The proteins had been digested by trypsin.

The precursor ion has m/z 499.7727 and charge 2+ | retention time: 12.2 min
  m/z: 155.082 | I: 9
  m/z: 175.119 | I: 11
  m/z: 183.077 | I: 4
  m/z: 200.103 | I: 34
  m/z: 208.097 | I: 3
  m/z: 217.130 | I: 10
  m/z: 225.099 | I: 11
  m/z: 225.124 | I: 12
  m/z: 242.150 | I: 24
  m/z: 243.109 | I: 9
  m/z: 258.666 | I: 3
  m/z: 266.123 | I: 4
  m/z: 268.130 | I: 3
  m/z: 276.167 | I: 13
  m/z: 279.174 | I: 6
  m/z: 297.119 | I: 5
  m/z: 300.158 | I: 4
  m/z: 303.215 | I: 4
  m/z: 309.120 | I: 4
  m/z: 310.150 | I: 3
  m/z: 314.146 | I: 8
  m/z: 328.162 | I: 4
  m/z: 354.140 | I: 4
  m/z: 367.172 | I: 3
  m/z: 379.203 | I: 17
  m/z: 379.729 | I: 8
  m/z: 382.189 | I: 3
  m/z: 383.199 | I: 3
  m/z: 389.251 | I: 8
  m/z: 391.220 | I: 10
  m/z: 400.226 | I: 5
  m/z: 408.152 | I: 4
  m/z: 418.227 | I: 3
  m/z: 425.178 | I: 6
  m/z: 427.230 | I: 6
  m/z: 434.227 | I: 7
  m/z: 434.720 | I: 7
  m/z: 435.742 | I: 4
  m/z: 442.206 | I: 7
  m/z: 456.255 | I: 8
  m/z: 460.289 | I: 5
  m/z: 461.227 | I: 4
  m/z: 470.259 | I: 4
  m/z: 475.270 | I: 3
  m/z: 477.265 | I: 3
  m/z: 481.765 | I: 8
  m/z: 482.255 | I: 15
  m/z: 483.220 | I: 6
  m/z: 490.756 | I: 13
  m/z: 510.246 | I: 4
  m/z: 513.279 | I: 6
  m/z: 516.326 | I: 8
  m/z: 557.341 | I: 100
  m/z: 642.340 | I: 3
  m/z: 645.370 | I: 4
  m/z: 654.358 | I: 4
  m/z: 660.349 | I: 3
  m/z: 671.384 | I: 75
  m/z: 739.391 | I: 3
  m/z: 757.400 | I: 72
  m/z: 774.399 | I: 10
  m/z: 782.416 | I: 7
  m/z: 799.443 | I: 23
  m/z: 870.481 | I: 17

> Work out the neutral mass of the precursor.
997.531 Da, found by subtracting 1.00728 from the m/z and multiplying the difference by 2.

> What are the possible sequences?
GAAQNPAITR
Posterior probability: 99%

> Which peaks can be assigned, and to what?
* 175.12 = y1
* 276.17 = y2
* 389.25 = y3
* 460.29 = y4
* 557.34 = y5
* 279.17 = y5^2
* 671.38 = y6
* 799.44 = y7
* 400.23 = y7^2
* 870.48 = y8
* 435.74 = y8^2
* 200.10 = b3
* 328.16 = b4
* 442.21 = b5
* 654.36 = y6-NH3
* 782.42 = y7-NH3
* 391.22 = y7-H2O^2
* 427.23 = y8-NH3^2
* 310.15 = b4-H2O
* 425.18 = b5-NH3
* 243.11 = internal-QN
* 314.15 = internal-AQN

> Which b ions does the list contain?
b3, b4 and b5.